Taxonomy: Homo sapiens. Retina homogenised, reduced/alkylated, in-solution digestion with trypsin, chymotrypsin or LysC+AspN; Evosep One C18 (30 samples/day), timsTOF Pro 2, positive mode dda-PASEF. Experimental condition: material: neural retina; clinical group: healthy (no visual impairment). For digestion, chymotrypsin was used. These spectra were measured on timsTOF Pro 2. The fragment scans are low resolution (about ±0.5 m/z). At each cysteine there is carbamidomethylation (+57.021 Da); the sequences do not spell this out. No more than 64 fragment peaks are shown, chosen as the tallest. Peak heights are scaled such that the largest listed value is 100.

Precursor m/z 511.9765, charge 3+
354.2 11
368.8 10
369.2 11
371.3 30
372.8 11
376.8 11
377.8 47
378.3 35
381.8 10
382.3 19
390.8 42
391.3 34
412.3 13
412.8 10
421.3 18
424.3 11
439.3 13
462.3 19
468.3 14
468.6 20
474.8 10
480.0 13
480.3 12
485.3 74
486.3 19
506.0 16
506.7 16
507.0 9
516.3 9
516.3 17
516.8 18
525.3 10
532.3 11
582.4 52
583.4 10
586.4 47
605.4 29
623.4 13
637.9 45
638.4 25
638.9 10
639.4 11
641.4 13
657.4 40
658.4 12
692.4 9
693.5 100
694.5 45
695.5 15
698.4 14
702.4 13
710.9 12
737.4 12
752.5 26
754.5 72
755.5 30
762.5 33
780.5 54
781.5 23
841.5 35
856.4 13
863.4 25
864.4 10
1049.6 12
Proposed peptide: IRTPPKSPATPKQL
Confidence: very high
Modified residues: none
Molecular formula: C69H120N20O19
Calculated mass: 1532.9039 Da
Explained intensity: 59%
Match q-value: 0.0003
Termini: one end was not made by the enzyme
Order taken from the database: R2-T3, P4-K6, P11-K12, Q13-L14
Peak annotations: 354.2 b3-NH3+, 371.3 b3+, 377.8 y7++, 390.8 b7++, 421.3 y8++, 439.3 b8++, 474.8 b9++, 485.3 y4+, 486.3 y4+ M+1, 506.0 prec-H2O+++, 582.4 y11++, 586.4 y5+, 637.9 b12++, 657.4 y6+, 658.4 y6+ M+1, 693.5 b6+, 694.5 b6+ M+1, 710.9 y13++, 737.4 y7-NH3+, 754.5 y7+, 755.5 y7+ M+1, 780.5 b7+, 781.5 b7+ M+1, 841.5 y8+, 1049.6 b10+